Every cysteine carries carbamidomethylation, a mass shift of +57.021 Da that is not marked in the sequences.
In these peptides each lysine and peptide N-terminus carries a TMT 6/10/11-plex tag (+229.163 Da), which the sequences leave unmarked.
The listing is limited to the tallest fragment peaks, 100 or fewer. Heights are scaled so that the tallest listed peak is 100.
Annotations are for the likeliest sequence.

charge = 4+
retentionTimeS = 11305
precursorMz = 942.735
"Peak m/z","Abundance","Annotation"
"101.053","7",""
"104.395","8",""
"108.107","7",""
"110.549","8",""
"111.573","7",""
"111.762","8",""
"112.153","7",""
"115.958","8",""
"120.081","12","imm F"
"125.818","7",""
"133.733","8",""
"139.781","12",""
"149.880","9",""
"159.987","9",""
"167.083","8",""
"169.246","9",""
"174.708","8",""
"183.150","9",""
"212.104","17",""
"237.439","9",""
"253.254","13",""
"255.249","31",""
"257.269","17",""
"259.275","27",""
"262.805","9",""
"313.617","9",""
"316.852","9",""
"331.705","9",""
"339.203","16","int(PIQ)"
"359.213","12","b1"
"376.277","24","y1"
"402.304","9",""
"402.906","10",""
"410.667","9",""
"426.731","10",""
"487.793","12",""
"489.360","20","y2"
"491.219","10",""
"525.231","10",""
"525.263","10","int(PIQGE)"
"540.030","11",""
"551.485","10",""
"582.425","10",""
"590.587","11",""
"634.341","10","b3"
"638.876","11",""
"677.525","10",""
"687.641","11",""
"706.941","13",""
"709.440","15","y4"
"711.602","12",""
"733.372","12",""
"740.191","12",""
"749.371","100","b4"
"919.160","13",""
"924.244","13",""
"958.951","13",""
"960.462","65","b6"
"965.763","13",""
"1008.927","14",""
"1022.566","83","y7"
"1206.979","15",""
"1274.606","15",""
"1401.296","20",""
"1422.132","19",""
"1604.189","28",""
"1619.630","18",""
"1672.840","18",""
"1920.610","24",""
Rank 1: EFQDPNVCAFMVEPIQGEAGVVVPSEGYLK (prob. 90%)
Chemical formula: C164[13C]8H265N37[15N]2O51S2 | Monoisotopic mass: 3766.8992 Da | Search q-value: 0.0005 | Observed mass: 3766.911 Da | Residues whose order the peaks leave open: F2-Q3, P5-N6, V7-V23, P24-E26, G27-Y28

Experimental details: Taxonomy: Mytilus galloprovincialis. Conditions of this sample: material: oocytes; multiplexed conditions: seawater control, DMSO 1.5 M, ethylene glycol 1.5 M, each cryoprotectant with flash freezing or monitored slow freezing; fraction: 4. Peptides were produced with trypsin as the protease. The mass spectrometer was LTQ Orbitrap Elite.